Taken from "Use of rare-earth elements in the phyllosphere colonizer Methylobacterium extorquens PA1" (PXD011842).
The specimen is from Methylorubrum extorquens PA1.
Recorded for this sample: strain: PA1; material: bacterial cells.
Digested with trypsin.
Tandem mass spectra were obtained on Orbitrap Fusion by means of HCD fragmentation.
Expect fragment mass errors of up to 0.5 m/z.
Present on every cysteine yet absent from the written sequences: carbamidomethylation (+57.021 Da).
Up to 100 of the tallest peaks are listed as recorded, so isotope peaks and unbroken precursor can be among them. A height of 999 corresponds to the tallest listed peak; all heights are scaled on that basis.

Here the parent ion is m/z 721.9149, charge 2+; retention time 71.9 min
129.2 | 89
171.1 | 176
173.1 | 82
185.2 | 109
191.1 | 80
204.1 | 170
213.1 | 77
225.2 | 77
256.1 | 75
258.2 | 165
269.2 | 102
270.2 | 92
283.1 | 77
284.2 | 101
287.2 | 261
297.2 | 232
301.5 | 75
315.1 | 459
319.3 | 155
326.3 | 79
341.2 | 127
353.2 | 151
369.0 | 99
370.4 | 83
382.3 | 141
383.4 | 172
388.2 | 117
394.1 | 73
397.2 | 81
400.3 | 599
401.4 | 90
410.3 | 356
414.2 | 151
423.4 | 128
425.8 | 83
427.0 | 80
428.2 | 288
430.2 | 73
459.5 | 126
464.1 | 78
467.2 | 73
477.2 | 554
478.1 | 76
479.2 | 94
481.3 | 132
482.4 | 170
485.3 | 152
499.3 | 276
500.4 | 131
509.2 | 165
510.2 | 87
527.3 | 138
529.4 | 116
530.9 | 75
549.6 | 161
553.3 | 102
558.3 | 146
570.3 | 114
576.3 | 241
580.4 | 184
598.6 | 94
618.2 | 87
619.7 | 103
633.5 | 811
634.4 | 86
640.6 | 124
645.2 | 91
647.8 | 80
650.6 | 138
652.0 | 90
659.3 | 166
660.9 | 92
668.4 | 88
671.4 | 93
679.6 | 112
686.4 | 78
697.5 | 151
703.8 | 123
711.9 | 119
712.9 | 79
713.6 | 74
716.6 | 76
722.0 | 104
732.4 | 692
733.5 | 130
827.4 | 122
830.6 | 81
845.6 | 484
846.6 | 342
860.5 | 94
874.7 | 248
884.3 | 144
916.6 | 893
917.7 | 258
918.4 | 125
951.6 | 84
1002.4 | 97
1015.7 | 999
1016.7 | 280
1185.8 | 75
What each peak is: 1015.7 -> y11 | 916.6 -> y10 | 633.5 -> y7 | 732.4 -> y8 | 400.3 -> a5 | 477.2 -> y5 | 845.6 -> y9 | 315.1 -> b4 | 410.3 -> b5-H2O | 428.2 -> b5 | 1016.7 -> y11 iso1 | 287.2 -> a4 | 917.7 -> y10 iso1 | 576.3 -> y6 | 297.2 -> b4-H2O | 580.4 -> b7-H2O | 171.1 -> b2 | 204.1 -> y2 | 258.2 -> b3 | 509.2 -> b6-H2O | 319.3 -> y3 | 558.3 -> y6-H2O | 527.3 -> b6 | 733.5 -> y8 iso1 | 423.4 -> y9^2 | 598.6 -> b7 | 634.4 -> y7 iso1 | 478.1 -> y5 iso1 | 1185.8 -> y13
Match: LGSGIVALVGVSADGK (99%)
PTMs: none
Error: +0.8 ppm
Backbone bonds with an ion: 12 of 15
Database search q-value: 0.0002
From protein: Alanine--tRNA ligase (alaS, A9W5Y4)
Precursor neutral mass: 1441.815 Da
Order not shown by the fragments: L1-G2, S12-A13, G15-K16